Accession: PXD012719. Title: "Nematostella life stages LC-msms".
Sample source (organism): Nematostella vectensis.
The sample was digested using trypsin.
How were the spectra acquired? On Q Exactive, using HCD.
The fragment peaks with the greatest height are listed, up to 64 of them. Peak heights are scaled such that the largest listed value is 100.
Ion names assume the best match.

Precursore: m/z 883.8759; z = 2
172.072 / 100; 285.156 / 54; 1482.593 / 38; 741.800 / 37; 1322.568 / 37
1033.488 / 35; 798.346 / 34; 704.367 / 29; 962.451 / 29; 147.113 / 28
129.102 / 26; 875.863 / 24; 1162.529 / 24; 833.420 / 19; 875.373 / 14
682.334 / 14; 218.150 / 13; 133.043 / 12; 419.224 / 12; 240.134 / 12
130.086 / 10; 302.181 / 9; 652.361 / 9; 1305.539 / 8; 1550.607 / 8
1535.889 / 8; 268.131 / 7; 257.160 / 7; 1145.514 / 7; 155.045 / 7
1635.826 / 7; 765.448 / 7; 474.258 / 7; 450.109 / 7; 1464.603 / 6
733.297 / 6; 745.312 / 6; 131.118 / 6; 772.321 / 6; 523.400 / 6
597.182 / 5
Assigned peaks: 147.113 (y_1), 218.150 (y_2), 419.224 (y_4), 704.367 (y_6), 962.451 (y_8), 1033.488 (y_9), 1162.529 (y_10), 1322.568 (y_11), 1482.593 (y_12), 741.800 (y_12(2+)), 798.346 (y_13(2+)), 172.072 (b_2), 285.156 (b_3), 129.102 (y_1-H2O), 130.086 (y_1-NH3), 1145.514 (y_10-NH3), 1305.539 (y_11-NH3), 155.045 (b_2-NH3), 268.131 (b_3-NH3), 257.160 (a_3), 450.109 (C[Carbamidomethyl]C[Carbamidomethyl]E internal), 133.043 (immonium C(cam))
Ranked matches:
1. GNLC[Carbamidomethyl]C[Carbamidomethyl]EAEERESNAK, 99%
Mods: carbamidomethylation on C4 and carbamidomethylation on C5; Calculated monoisotopic mass: 1765.7359 Da; Bonds covered: 10 of 14; Source protein: Fascin (NEMVEDRAFT_v1g182068, A7RUD3); Observed mass: 1765.737 Da; Residues the ladder does not order: G1-N2, R10-E11, S12-N13